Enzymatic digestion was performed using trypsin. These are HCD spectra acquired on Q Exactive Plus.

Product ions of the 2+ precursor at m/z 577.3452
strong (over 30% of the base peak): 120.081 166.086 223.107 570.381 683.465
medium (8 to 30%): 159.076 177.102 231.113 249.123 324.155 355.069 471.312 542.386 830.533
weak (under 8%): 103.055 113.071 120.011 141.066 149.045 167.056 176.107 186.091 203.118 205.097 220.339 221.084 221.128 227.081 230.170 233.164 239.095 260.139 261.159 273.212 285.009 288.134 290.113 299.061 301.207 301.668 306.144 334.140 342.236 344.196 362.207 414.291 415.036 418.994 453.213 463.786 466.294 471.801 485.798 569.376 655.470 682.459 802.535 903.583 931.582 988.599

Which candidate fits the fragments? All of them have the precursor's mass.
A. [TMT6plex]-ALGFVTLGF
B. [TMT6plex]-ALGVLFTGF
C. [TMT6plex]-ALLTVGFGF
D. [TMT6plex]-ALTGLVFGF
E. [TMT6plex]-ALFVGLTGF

B, namely [TMT6plex]-ALGVLFTGF. Matching b and y ions: 7 for A, 11 for B, 6 for C, 6 for D and 8 for E.

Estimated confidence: very strong
Fragment annotation: 166.09 y1, 223.11 y2, 324.16 y3, 301.21 b1, 414.29 b2, 471.31 b3, 570.38 b4, 683.47 b5, 830.53 b6, 931.58 b7, 988.60 b8, 205.10 y2-H2O, 306.14 y3-H2O, 453.21 y4-H2O, 273.21 a1, 542.39 a4, 655.47 a5, 802.54 a6, 903.58 a7, 141.07 internal TG-H2O, 159.08 internal TG, 221.13 internal FT-CO, 231.11 internal FT-H2O, 233.16 internal LF-CO, 249.12 internal FT, 261.16 internal LF, 344.20 internal LFT-H2O, 362.21 internal LFT, 120.08 immonium F, 230.17 tag ion